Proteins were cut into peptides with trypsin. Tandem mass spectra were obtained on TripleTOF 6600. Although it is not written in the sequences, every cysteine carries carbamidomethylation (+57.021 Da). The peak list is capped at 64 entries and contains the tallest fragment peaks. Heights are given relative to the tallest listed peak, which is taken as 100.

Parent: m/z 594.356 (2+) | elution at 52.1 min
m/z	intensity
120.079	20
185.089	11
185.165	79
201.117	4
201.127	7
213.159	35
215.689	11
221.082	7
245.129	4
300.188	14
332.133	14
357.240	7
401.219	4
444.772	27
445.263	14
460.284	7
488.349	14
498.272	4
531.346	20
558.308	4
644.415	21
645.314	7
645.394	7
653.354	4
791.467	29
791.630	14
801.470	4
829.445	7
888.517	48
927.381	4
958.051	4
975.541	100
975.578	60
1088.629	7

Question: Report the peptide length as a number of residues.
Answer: 11 amino acid residues.

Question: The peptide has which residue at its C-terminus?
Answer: It is lysine (K).

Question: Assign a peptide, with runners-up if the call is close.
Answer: VISPFLAELAK (confident)

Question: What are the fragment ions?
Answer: 120.079 F immonium, 185.089 SP internal, 185.165 a2, 201.127 y2-NH3, 213.159 b2, 245.129 PF internal, 300.188 b3, 444.772 y8 2+, 460.284 y4, 644.415 y6, 791.467 y7, 888.517 y8, 975.541 y9, 1088.629 y10